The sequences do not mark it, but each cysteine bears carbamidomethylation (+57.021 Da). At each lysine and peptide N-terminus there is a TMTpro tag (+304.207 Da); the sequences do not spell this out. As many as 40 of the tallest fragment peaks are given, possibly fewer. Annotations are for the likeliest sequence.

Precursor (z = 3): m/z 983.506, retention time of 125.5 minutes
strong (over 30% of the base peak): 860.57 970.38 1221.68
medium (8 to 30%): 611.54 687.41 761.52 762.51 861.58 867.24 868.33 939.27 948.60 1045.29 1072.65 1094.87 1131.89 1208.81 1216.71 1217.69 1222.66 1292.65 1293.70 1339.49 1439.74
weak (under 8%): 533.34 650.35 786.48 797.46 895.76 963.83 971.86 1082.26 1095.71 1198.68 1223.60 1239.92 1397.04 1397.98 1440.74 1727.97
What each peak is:
* 533.34 = b2
* 611.54 = y11++
* 687.41 = y6
* 761.52 = b4
* 762.51 = b4 M+1
* 786.48 = y7
* 860.57 = b5
* 861.58 = b5 M+1
* 867.24 = y16++
* 895.76 = y17++
* 939.27 = y18++
* 1045.29 = y20++
* 1072.65 = b7
* 1082.26 = b18++
* 1094.87 = y21++
* 1131.89 = b19++
* 1198.68 = b9-H2O
* 1208.81 = y23++
* 1216.71 = b9
* 1217.69 = b9 M+1
* 1221.68 = y11
* 1222.66 = y11 M+1
* 1239.92 = b21++
* 1292.65 = y12
* 1293.70 = y12 M+1
* 1339.49 = b23++
* 1439.74 = y13
* 1440.74 = y13 M+1
* 1727.97 = b14
Leading candidate: LDLDVPDSGPPVFAPSNHVSEAQPR
How sure: 99%
PTMs: only the fixed ones; Molecular formula: C124[13C]7H203N33[15N]2O42; Explained intensity: 72%; Backbone bonds with an ion: 13 of 24; Organism: Homo sapiens; Measured neutral mass: 2947.496 Da; Residues the ladder does not order: L1-D2, L3-D4, P6-D7, P10-V12, P15-H18, S20-E21, A22-Q23, P24-R25

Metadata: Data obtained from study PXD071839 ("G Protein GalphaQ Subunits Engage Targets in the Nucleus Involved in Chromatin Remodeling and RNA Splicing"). In terms of species, the sample is from Homo sapiens. Recorded for this sample: strain: HEK293A; material: cells; extract: streptavidin pulldown of biotinylated proteins; multiplexed conditions: Galphaq(Q209L)-TurboID, Galphaq(wild type)-TurboID, TurboID-CaaX control. The protease used was trypsin. The fragmentation method was CID, and the measurements were made on Orbitrap Fusion. Fragments were measured at unit resolution, so match them within 0.5 m/z.